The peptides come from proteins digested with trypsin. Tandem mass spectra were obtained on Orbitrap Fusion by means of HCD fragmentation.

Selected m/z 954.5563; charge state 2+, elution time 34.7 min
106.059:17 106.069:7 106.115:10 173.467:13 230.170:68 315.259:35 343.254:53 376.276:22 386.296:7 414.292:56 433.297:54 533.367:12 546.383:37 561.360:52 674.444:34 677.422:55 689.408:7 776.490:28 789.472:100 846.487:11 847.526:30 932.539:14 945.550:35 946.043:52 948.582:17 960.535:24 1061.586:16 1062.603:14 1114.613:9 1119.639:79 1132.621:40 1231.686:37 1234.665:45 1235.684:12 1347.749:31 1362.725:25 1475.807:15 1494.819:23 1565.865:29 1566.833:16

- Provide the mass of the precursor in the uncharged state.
  1907.098 Da, i.e. (m/z − 1.00728) × 2.

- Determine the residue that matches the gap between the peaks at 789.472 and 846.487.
  For a gap of 57.015, the match is glycine (G), with residue mass 57.021.

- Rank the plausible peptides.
  [TMT6plex]-IAFLDGNTAVMLGK[TMT6plex]
Conf.: secure

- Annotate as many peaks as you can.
  * 230.17 = cleaved tag
* 315.26 = a1
* 343.25 = b1
* 376.28 = y1
* 386.30 = a2
* 414.29 = b2
* 433.30 = y2
* 533.37 = a3
* 546.38 = y3
* 561.36 = b3
* 674.44 = b4
* 677.42 = y4
* 776.49 = y5
* 789.47 = b5
* 846.49 = b6
* 847.53 = y6
* 932.54 = a7
* 945.55 = precursor-H2O^2+
* 946.04 = precursor-NH3^2+
* 948.58 = y7
* 960.54 = b7
* 1061.59 = b8
* 1114.61 = b9-H2O
* 1119.64 = y9
* 1132.62 = b9
* 1231.69 = b10
* 1234.67 = y10
* 1347.75 = y11
* 1362.73 = b11
* 1475.81 = b12
* 1494.82 = y12
* 1565.87 = y13

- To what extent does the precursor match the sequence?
  Error +1.3 ppm vs. calculated m/z 954.5551.

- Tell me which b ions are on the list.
  b1, b2, b3, b4, b5, b6, b7, b8, b9, b10, b11 and b12.

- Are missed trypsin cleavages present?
  No, none.